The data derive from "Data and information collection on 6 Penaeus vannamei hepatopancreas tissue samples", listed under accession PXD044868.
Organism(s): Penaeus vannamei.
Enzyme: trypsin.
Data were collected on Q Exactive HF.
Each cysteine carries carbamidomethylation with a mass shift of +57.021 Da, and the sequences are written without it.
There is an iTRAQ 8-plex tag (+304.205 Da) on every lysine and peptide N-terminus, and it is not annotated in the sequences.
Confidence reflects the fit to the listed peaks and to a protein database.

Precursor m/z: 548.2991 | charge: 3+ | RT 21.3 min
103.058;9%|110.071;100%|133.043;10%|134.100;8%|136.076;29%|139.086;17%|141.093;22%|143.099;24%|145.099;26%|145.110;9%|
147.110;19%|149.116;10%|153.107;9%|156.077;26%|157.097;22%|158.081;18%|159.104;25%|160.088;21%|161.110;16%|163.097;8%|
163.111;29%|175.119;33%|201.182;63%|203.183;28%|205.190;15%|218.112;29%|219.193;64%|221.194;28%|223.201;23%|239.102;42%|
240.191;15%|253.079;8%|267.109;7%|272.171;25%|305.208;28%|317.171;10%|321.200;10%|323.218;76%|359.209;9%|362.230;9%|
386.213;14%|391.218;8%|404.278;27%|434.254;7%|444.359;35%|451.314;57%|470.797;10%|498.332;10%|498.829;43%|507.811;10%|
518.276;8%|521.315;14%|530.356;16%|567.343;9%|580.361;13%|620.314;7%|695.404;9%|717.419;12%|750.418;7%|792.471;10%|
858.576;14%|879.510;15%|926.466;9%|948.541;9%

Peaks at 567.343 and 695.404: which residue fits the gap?
The spacing comes out at 128.061. That corresponds to glutamine (Q), residue mass 128.059.

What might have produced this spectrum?
#1 VYQCAHEK - 98%

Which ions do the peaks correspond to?
  110.071 Imm-H
  133.043 Imm-C(cam)
  136.076 Imm-Y
  359.209 y3^2
  386.213 y4-NH3^2
  404.278 b1
  451.314 y1
  567.343 b2
  580.361 y2
  620.314 y7^2
  695.404 b3
  717.419 y3
  926.466 b5

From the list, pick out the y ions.
y1, y2, y3 and y7.

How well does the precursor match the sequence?
Since the calculated m/z is 548.2992, the error works out to -0.2 ppm.

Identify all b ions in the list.
b1, b2, b3 and b5.